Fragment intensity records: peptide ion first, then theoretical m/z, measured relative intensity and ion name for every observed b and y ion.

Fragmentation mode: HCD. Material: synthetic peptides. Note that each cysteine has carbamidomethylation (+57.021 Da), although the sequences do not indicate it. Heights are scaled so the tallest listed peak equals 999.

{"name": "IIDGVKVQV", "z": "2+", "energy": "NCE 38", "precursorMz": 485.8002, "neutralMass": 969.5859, "peak_mz": [118.086,227.175,246.145,342.202,345.213,399.224,473.308,498.292,572.377,629.398,725.456,744.425,857.509], "rel_int": [375,624,450,100,175,100,999,100,125,425,50,699,125], "ann": ["y1","b2","y2","b3","y3","b4","y4","b5","y5","y6","b7","y7","y8"]}

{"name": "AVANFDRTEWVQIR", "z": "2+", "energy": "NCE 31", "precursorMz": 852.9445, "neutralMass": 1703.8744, "peak_mz": [171.113,175.119,242.150,288.203,356.193,416.262,503.261,515.330,544.304,595.783,601.817,618.288,645.317,701.409,709.347,732.373,767.892,774.389,830.452,875.437,931.500,1004.480,1190.559,1289.627,1417.686,1530.770], "rel_int": [220,679,90,100,40,120,30,80,999,40,30,30,20,310,30,40,40,70,110,20,190,250,120,160,100,100], "ann": ["b2","y1","b3","y2","b4","y3","b5","y4","y8²⁺","b10²⁺","y9²⁺","b6","b11²⁺","y5","b12²⁺","y11²⁺","y12²⁺","b7","y6","b8","y7","b9","b10","b11","b12","b13"]}

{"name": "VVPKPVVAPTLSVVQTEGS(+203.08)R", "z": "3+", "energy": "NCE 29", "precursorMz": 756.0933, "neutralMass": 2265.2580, "peak_mz": [175.119,199.144,296.197,424.292,521.345,522.252,594.871,620.413,719.481,752.342,790.519,880.401,979.469,988.619,1078.537,1101.703,1188.735], "rel_int": [140,709,360,220,999,160,80,240,420,280,979,290,420,60,70,80,150], "ann": ["y1","b2","b3","b4","b5","y3","b12²⁺","b6","b7","y5","b8","y6","y7","b10","y8","b11","b12"]}

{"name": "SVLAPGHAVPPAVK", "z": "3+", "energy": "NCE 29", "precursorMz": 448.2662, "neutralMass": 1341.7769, "peak_mz": [147.113,159.113,187.108,246.181,300.192,409.748,414.271,438.259,486.785,511.324,522.303,549.309,578.846,610.392,681.429,818.488,875.510,972.562], "rel_int": [180,829,240,50,40,180,20,70,999,220,290,20,320,70,80,20,30,40], "ann": ["y1","y3²⁺","b2","y2","b3","y8²⁺","y4","y9²⁺","y10²⁺","y5","y11²⁺","b12²⁺","y12²⁺","y6","y7","y8","y9","y10"]}

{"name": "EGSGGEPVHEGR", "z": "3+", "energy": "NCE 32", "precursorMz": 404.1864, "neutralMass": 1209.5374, "peak_mz": [175.119,187.071,232.140,249.625,299.159,331.125,347.685,361.183,440.717,469.228,498.242,512.744,597.310,694.363], "rel_int": [50,120,190,440,80,20,999,270,120,320,679,40,180,639], "ann": ["y1","b2","y2","y4²⁺","y5²⁺","b4","y6²⁺","y3","y8²⁺","y9²⁺","y4","y10²⁺","y5","y6"]}